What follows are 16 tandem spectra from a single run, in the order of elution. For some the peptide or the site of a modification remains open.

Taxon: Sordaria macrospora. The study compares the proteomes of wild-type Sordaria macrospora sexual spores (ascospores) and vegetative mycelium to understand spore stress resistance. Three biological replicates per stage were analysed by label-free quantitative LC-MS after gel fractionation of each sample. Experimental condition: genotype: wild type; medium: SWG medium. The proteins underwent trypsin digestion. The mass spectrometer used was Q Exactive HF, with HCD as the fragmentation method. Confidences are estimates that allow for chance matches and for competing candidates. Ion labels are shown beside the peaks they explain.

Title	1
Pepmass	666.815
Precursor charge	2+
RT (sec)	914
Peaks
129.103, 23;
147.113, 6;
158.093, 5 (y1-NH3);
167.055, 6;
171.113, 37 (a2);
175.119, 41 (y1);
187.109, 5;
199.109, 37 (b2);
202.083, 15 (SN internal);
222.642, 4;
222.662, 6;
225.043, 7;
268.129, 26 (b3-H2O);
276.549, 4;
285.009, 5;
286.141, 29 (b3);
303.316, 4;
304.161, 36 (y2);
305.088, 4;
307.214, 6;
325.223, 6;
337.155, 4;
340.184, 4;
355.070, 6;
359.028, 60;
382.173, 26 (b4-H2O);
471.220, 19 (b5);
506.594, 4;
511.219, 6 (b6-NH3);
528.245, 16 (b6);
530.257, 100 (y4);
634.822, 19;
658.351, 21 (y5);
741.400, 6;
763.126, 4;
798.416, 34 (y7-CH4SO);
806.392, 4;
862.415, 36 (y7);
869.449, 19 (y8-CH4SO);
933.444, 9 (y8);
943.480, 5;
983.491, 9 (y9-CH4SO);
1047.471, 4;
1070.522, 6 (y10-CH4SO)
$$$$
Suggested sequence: [Formyl]-GISNAGM[Oxidation]KPEER - probable
Formula: C53H89N17O21S
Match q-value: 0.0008
Stretches of unproven order: G1-I2, P9-E10

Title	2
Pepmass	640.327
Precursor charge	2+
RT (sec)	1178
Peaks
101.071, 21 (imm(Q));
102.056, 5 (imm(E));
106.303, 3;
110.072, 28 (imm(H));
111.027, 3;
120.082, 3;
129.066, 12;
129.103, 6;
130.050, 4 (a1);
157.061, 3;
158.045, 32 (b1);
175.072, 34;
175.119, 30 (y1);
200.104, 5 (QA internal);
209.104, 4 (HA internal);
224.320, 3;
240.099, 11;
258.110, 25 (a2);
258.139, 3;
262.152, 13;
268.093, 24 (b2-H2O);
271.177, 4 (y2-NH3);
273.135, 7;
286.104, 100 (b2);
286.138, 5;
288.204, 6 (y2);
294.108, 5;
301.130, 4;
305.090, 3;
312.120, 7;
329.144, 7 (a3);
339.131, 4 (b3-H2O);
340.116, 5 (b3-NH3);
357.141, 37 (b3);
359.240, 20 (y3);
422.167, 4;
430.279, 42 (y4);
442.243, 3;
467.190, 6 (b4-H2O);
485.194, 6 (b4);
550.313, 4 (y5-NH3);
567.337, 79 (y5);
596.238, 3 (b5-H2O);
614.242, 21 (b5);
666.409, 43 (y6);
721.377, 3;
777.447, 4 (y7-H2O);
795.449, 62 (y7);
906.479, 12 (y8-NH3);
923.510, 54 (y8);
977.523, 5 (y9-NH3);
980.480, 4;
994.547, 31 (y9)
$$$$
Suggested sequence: [Formyl]-EQAQEVHAAIR - probable
Formula: C53H86N18O19
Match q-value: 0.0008
Stretches of unproven order: none

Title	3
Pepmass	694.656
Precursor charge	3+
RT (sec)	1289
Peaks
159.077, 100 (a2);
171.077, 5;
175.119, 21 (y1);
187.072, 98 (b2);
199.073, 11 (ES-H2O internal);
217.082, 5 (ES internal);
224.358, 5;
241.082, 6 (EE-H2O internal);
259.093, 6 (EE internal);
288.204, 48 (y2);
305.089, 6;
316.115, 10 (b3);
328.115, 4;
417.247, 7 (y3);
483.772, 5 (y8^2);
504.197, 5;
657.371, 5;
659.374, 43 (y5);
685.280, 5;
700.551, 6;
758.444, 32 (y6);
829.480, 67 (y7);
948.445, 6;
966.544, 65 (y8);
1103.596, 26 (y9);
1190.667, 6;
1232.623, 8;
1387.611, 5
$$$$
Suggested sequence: GEESSETEEHHAVLEELR picked at isotope +1 - confident
Formula: C85H133N25O36
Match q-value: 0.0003
Stretches of unproven order: G1-E2, S4-E9, L14-E15

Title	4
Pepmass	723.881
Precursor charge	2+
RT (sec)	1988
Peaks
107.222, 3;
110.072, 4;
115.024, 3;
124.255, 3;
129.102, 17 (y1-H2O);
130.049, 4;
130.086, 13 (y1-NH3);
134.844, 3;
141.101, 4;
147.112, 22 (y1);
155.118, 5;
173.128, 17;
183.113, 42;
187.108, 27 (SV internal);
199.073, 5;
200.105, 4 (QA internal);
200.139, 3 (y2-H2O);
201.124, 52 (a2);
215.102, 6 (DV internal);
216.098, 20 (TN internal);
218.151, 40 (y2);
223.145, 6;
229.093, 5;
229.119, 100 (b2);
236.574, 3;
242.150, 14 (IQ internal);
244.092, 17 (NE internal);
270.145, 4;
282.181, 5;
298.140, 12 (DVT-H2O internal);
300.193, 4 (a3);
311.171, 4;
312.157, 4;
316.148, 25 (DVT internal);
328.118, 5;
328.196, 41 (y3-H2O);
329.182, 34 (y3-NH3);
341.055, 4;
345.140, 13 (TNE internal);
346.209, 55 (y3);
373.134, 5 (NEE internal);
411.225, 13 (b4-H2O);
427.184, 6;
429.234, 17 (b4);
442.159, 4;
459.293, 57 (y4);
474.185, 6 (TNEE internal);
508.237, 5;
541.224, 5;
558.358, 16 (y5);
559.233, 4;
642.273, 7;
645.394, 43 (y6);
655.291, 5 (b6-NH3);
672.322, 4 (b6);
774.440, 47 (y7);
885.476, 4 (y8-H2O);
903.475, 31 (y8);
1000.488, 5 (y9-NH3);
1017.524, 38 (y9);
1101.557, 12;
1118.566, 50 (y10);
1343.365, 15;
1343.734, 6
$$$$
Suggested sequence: LDVTNEESVIQAK picked at isotope +1 - confident
Formula: C61H104N16O24
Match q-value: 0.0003
Stretches of unproven order: L1-D2

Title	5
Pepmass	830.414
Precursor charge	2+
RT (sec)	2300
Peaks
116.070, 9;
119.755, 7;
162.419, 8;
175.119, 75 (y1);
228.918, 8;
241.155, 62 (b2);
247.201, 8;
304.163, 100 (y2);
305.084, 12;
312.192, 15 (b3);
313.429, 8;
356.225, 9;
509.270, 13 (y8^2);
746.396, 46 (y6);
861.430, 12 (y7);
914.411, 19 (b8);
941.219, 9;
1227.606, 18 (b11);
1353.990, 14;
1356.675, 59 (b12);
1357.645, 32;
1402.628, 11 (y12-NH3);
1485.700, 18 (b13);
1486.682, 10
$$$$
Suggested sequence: [Formyl]-IVASEDRDLTVEER - probable
Formula: C68H114N20O28
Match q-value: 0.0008
Stretches of unproven order: I1-V2, S4-D6, L9-V11

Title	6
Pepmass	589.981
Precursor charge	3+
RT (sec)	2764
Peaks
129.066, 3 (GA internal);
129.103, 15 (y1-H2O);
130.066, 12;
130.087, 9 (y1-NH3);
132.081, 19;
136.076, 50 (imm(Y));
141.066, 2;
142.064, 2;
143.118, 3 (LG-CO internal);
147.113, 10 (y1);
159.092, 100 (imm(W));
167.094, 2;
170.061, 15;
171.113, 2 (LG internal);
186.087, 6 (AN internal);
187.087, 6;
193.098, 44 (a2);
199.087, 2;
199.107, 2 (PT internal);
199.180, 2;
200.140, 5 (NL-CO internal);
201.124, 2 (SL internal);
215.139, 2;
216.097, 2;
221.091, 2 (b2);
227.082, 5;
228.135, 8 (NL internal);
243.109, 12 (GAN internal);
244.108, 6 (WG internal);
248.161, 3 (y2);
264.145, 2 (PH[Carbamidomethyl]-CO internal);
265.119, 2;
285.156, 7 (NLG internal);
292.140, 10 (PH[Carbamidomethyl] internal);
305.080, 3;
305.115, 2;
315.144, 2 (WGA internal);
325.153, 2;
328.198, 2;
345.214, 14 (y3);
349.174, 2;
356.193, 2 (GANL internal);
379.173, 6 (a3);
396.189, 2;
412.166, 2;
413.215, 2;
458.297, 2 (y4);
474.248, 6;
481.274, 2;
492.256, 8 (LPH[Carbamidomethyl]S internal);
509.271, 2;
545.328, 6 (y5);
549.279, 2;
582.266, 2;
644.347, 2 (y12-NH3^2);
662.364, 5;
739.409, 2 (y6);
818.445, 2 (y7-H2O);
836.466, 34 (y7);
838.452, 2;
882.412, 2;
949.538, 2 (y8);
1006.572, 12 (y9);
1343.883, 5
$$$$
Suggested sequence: GYWGANLGLPH[Carbamidomethyl]SLPTK - probable
Formula: C82H122N22O22
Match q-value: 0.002
Stretches of unproven order: G1-Y2, W3-L7

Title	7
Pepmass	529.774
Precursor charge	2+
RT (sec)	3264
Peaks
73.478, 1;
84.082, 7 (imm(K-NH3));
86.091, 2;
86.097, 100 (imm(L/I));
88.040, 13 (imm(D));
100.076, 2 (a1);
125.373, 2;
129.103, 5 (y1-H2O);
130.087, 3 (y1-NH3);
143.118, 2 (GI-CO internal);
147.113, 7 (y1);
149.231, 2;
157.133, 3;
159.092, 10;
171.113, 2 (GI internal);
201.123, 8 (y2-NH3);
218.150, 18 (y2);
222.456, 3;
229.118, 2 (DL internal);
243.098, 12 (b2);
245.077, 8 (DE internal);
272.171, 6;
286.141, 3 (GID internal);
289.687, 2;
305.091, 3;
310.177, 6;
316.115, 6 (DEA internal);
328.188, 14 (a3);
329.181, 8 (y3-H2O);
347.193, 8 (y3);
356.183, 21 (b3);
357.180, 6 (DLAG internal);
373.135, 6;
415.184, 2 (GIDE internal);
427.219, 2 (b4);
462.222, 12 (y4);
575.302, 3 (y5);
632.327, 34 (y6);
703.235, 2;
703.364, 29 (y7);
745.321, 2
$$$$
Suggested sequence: [Formyl]-VDLAGIDEAK - probable
Formula: C45H75N11O18
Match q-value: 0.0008
Stretches of unproven order: V1-D2

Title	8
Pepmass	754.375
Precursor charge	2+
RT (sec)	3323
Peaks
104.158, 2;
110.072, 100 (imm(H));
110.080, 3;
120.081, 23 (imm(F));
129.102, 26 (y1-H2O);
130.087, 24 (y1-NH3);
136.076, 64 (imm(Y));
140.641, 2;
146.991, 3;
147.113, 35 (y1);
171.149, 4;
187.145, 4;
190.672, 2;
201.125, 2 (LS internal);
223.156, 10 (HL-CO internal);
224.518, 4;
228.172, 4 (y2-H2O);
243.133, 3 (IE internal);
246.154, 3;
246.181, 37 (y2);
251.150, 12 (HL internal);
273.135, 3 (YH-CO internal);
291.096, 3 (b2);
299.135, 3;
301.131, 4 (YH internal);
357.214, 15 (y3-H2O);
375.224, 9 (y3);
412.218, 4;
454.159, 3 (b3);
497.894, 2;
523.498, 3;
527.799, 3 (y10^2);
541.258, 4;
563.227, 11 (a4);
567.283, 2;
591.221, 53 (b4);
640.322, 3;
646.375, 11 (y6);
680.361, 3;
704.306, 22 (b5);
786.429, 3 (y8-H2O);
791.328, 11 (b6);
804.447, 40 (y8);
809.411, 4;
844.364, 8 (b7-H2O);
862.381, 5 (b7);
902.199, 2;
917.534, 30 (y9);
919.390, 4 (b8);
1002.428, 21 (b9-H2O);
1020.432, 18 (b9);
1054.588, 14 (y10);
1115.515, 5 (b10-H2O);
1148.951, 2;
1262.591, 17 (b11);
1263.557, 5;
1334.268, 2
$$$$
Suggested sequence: [Formyl]-DFYHLSAGTIEVK - probable
Formula: C69H102N16O22
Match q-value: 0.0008
Stretches of unproven order: D1-F2

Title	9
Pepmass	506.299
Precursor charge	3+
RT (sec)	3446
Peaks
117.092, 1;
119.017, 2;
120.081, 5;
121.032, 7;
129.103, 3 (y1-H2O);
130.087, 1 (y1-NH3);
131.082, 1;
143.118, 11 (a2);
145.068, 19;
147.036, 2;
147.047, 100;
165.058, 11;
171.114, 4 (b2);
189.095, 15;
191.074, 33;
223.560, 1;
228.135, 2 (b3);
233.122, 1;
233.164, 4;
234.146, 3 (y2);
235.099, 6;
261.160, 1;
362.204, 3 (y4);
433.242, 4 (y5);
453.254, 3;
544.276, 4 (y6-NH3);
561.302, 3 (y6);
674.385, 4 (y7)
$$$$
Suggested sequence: GLGLSAASALLQAGASK picked at isotope +2 - probable
Formula: C65H115N19O22
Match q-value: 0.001
Stretches of unproven order: G1-L2, L4-L10, G14-A15, S16-K17

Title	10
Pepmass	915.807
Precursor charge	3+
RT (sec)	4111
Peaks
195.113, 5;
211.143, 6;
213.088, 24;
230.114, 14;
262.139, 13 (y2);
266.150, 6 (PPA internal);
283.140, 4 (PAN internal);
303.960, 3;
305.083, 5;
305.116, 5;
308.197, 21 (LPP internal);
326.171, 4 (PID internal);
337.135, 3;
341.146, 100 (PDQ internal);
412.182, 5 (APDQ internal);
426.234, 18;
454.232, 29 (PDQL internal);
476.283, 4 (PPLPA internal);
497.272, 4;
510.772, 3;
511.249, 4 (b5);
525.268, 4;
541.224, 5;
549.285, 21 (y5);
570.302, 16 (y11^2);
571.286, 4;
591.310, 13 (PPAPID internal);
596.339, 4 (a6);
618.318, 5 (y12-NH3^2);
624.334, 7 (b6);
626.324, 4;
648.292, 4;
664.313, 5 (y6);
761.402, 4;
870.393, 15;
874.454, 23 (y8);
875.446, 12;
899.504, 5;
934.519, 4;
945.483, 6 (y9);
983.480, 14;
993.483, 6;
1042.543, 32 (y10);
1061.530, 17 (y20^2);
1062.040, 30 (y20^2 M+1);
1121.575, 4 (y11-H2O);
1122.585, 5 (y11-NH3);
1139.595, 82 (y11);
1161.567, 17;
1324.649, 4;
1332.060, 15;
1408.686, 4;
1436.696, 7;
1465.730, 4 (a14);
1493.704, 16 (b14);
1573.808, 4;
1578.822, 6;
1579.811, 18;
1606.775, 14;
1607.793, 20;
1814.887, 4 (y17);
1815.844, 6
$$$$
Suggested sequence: VAPDQLPPLPANEELPPAPIDSSIDK plus a sodium ion in place of a proton (+21.982 Da), site not determined - possible

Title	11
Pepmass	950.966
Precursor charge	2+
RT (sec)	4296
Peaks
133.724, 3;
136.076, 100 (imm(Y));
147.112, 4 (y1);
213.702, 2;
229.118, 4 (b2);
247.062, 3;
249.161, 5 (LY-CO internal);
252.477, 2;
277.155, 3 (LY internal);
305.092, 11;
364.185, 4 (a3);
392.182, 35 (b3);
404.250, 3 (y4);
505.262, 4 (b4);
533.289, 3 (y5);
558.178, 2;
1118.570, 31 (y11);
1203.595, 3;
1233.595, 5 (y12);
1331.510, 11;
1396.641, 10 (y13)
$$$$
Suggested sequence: [Formyl]-SLYIYDPSNSSIEGSIK - likely; else S[Formyl]LYIYDPSNSSIEGSIK - unlikely
Same sequence; the site is what is uncertain.

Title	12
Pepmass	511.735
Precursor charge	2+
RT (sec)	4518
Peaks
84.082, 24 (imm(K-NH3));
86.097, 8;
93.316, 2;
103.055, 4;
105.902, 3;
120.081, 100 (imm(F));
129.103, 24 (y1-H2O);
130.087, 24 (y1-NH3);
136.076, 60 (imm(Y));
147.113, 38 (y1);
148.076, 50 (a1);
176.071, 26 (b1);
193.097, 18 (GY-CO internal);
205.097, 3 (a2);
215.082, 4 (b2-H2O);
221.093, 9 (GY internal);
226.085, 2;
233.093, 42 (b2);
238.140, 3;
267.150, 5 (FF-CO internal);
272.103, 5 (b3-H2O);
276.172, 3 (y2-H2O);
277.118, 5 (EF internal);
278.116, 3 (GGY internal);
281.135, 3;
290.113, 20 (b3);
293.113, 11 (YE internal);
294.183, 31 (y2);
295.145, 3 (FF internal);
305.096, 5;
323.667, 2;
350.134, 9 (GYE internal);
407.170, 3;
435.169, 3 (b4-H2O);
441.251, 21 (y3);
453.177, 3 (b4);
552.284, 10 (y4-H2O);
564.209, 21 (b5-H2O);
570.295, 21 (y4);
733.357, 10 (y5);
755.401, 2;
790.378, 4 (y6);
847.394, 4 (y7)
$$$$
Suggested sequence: [Formyl]-FGGYEFFK - probable
Formula: C52H63N9O13
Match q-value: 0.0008
Stretches of unproven order: none

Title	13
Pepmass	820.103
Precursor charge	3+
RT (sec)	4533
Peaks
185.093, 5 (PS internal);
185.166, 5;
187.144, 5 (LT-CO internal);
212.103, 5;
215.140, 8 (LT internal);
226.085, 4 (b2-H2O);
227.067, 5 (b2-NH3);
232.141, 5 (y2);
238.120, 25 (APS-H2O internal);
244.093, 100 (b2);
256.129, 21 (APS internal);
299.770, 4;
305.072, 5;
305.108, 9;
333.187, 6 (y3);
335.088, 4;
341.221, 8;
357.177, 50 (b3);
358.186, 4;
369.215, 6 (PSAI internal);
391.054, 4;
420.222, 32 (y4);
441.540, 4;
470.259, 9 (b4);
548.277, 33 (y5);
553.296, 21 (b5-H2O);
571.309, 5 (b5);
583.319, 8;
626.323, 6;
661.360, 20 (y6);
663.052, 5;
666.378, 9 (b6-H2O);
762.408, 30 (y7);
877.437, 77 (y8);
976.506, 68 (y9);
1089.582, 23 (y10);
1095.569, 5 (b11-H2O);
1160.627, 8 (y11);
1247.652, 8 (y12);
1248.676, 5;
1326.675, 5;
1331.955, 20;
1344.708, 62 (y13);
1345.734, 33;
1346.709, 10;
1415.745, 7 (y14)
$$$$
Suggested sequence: DQLLTIEGTAAPSAIVDTIQSTGR picked at isotope +1 - confident
Formula: C104H177N29O39
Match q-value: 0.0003
Stretches of unproven order: D1-Q2, I6-A10, G23-R24

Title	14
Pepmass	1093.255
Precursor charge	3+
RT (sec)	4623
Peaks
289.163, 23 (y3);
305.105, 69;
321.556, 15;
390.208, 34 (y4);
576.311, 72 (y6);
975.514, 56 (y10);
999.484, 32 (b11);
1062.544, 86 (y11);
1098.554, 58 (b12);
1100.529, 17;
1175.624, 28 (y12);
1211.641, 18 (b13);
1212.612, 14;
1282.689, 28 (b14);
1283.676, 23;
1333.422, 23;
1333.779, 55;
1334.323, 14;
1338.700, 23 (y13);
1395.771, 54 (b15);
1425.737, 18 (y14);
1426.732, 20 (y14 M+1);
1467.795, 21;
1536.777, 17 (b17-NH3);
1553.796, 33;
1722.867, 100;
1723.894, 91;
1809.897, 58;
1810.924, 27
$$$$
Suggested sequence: RPGSATEAASAVLAIASPLSSYISGQTISVTGGR picked at isotope +2 - probable
Formula: C140H235N41O49
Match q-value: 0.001
Stretches of unproven order: R1-A11, A16-S20, G25-I28, S29-V30, G32-R34

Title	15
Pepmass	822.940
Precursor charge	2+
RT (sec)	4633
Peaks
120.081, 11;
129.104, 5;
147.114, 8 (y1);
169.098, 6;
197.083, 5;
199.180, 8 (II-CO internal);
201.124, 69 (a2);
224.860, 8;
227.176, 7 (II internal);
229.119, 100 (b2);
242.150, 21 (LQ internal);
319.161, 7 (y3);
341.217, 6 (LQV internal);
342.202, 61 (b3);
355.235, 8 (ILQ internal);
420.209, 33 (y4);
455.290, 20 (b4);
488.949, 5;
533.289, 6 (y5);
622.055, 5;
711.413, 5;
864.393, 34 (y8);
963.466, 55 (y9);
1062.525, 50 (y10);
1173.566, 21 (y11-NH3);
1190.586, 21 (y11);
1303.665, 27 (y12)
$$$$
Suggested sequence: DIILQVVS[Formyl]SEITGDK - possible; else DIILQVVSS[Formyl]EITGDK - possible
Same sequence; the site is what is uncertain.

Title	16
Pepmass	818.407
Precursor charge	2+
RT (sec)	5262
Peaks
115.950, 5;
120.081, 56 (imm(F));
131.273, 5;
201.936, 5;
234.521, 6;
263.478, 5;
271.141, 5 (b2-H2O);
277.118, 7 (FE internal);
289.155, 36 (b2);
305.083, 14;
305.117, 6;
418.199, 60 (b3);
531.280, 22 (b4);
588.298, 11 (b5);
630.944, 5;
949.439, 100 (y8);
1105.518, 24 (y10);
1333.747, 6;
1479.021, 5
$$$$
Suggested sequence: [Formyl]-LFELGVPFAENSER - possible